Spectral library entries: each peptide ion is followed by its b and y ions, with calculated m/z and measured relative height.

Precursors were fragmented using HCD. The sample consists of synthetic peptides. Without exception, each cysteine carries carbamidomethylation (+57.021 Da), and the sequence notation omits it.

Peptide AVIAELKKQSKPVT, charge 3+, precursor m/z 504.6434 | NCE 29
120.066 = 20 y1 | 171.113 = 220 b2 | 284.197 = 50 b3 | 316.187 = 110 y3 | 444.282 = 10 y4 | 458.285 = 20 y8²⁺ | 514.827 = 80 y9²⁺ | 531.314 = 20 y5
579.348 = 150 y10²⁺ | 614.867 = 700 y11²⁺ | 659.372 = 20 y6 | 671.409 = 1000 y12²⁺ | 696.932 = 20 b13²⁺ | 720.943 = 30 y13²⁺ | 787.467 = 40 y7 | 915.562 = 20 y8

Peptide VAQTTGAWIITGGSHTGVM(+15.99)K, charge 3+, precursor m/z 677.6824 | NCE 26
147.113 = 86 y1 | 171.113 = 314 b2 | 299.171 = 200 b3 | 400.219 = 114 b4 | 445.213 = 57 y9²⁺ | 495.737 = 143 y10²⁺ | 501.267 = 57 b5 | 552.279 = 171 y11²⁺
608.821 = 171 y12²⁺ | 701.861 = 400 y13²⁺ | 737.380 = 114 y14²⁺ | 765.890 = 571 y15²⁺ | 775.377 = 29 y7 | 816.414 = 571 y16²⁺ | 832.398 = 86 y8 | 866.938 = 1000 y17²⁺
889.420 = 257 y9 | 930.967 = 371 y18²⁺ | 966.486 = 200 y19²⁺ | 990.467 = 428 y10 | 1103.551 = 286 y11 | 1216.635 = 114 y12

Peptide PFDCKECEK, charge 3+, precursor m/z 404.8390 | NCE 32
147.113 = 880 y1 | 245.128 = 250 b2 | 276.155 = 200 y2 | 324.644 = 70 b5²⁺ | 347.165 = 70 y5²⁺ | 360.155 = 660 b3 | 427.181 = 1000 y6²⁺ | 436.186 = 540 y3
484.694 = 380 y7²⁺ | 520.186 = 100 b4 | 558.228 = 590 y8²⁺ | 565.229 = 740 y4 | 693.324 = 410 y5 | 853.354 = 410 y6 | 968.381 = 260 y7

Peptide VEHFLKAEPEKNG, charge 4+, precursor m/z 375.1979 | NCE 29
190.082 = 198 y2 | 229.118 = 115 b2 | 272.640 = 781 y5²⁺ | 318.177 = 698 y3 | 329.182 = 125 y9³⁺ | 366.177 = 406 b3 | 423.891 = 271 y11³⁺ | 436.727 = 115 y8²⁺
447.220 = 281 y4 | 466.905 = 260 y12³⁺ | 477.756 = 271 b8²⁺ | 493.269 = 125 y9²⁺ | 513.246 = 198 b4 | 526.282 = 229 b9²⁺ | 544.273 = 1000 y5 | 566.803 = 271 y10²⁺
626.330 = 302 b5 | 744.352 = 73 y7

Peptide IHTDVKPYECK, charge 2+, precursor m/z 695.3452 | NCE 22
147.113 = 40 y1 | 251.150 = 920 b2 | 307.143 = 350 y2 | 352.198 = 160 b3 | 436.186 = 30 y3 | 467.225 = 260 b4 | 566.293 = 260 b5 | 570.274 = 160 y9²⁺
622.292 = 130 b10²⁺ | 638.803 = 670 y10²⁺ | 694.388 = 200 b6 | 696.302 = 440 y5 | 824.397 = 180 y6 | 923.466 = 250 y7 | 954.504 = 30 b8 | 1038.492 = 200 y8
1083.547 = 210 b9 | 1139.540 = 1000 y9 | 1243.578 = 40 b10

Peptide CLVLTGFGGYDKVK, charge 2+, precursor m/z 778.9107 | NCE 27
147.113 = 90 y1 | 246.181 = 50 y2 | 274.122 = 710 b2 | 373.190 = 1000 b3 | 374.276 = 70 y3 | 486.274 = 190 b4 | 489.303 = 30 y4 | 536.277 = 10 y10²⁺
587.322 = 100 b5 | 592.819 = 80 y11²⁺ | 642.353 = 210 y12²⁺ | 644.344 = 30 b6 | 698.895 = 40 y13²⁺ | 709.388 = 50 y6 | 766.409 = 270 y7 | 791.412 = 40 b7
913.478 = 150 y8 | 970.499 = 690 y9 | 1071.547 = 810 y10 | 1183.545 = 30 b11 | 1184.631 = 730 y11 | 1283.699 = 350 y12 | 1410.709 = 50 b13

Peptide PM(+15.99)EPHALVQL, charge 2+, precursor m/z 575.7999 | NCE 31
132.102 = 140 y1 | 245.095 = 110 b2 | 260.160 = 190 y2 | 304.628 = 350 b5²⁺ | 340.147 = 1000 b6²⁺ | 374.138 = 120 b3 | 396.689 = 930 b7²⁺ | 446.223 = 340 b8²⁺
510.253 = 160 b9²⁺ | 608.250 = 160 b5 | 679.287 = 310 b6 | 792.371 = 420 b7 | 891.439 = 410 b8 | 1019.498 = 110 b9